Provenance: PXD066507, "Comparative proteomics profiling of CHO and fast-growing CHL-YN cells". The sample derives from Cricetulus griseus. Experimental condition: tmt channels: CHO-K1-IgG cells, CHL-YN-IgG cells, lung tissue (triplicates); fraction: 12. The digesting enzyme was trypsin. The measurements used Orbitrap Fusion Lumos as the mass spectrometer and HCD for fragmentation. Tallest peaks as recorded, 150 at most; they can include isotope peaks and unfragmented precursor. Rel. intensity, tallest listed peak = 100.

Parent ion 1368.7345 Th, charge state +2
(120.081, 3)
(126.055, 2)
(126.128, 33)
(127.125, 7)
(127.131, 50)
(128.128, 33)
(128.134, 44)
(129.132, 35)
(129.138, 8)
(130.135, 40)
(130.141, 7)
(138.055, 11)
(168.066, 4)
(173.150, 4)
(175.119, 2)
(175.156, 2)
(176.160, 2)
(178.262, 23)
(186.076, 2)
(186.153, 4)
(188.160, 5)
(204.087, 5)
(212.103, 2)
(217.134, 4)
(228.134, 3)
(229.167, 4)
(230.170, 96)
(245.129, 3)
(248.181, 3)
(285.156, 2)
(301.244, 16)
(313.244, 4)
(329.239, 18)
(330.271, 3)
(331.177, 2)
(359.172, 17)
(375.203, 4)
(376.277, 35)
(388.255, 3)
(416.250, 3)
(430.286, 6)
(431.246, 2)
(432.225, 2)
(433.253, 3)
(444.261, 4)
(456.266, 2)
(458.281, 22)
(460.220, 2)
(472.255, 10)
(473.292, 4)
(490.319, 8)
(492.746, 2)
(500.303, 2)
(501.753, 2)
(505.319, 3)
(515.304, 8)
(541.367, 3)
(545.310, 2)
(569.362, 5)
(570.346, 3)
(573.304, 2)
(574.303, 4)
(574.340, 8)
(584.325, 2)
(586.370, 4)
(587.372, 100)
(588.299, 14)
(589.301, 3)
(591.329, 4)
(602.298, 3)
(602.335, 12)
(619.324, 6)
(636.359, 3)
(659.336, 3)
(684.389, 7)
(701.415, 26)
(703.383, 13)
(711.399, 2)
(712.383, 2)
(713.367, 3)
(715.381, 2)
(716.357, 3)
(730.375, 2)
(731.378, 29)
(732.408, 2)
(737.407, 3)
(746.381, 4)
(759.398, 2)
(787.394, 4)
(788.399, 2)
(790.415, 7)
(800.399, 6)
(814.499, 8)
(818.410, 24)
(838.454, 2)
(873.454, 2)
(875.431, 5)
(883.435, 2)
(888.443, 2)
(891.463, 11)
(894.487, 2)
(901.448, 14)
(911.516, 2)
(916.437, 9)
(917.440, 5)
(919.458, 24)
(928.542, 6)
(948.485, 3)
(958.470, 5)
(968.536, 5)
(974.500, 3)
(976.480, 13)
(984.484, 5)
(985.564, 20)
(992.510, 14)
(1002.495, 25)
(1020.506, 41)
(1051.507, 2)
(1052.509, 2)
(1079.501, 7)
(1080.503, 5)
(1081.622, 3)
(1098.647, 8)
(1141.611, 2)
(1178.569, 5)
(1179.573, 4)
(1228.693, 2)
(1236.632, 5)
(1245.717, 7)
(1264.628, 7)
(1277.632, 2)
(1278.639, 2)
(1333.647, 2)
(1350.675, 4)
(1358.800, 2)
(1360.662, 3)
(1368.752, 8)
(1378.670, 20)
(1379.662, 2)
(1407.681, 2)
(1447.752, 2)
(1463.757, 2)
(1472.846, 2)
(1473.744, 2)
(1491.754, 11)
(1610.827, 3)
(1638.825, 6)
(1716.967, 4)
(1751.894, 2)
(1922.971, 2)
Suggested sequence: (+229.16)-VEGSESTTPFNLFIGNLNPNK(+229.16)
Estimated confidence: 99%
Close rivals: nothing close
Mods: a TMT 6/10/11-plex tag on the N-terminus and a TMT 6/10/11-plex tag on K21 | Chemical formula: C117[13C]8H196N28[15N]2O38 | Calculated monoisotopic mass: 2735.4536 Da | Mass error: +0.3 ppm | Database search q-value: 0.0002
Marked peaks:
120.08 imm(F)
126.13 reporter
127.13 reporter
127.13 reporter
128.13 reporter
128.13 reporter
129.13 reporter
129.14 reporter
130.14 reporter
130.14 reporter
212.10 internal-NP
217.13 internal-PF-CO
228.13 internal-NL
230.17 intact tag
245.13 internal-PF
285.16 internal-IGN
301.24 a1
329.24 b1
359.17 internal-PFN
375.20 internal-FNL
376.28 y1
430.29 a2
432.23 internal-FIGN
458.28 b2
460.22 internal-TPFN
472.26 internal-PFNL
473.29 y2-NH3
490.32 y2
515.30 b3
569.36 y3-H2O
570.35 y3-NH3
574.34 a4
584.33 b4-H2O
587.37 y3
602.34 b4
619.32 internal-PFNLF
684.39 y4-NH3
701.42 y4
703.38 a5
713.37 b5-H2O
731.38 b5
732.41 internal-PFNLFI
790.42 a6
800.40 b6-H2O
814.50 y5
818.41 b6
891.46 a7
901.45 b7-H2O
911.52 y6-NH3
919.46 b7
928.54 y6
968.54 y7-NH3
985.56 y7
992.51 a8
1002.50 b8-H2O
1020.51 b8
1081.62 y8-NH3
1098.65 y8
1228.69 y9-NH3
1236.63 a10
1245.72 y9
1264.63 b10
1350.68 a11
1358.80 y10
1360.66 b11-H2O
1378.67 b11
1379.66 b11 isotope
1463.76 a12
1472.85 y11
1473.74 b12-H2O
1491.75 b12
1610.83 a13
1638.83 b13
1716.97 y13
1751.89 b14
1922.97 b16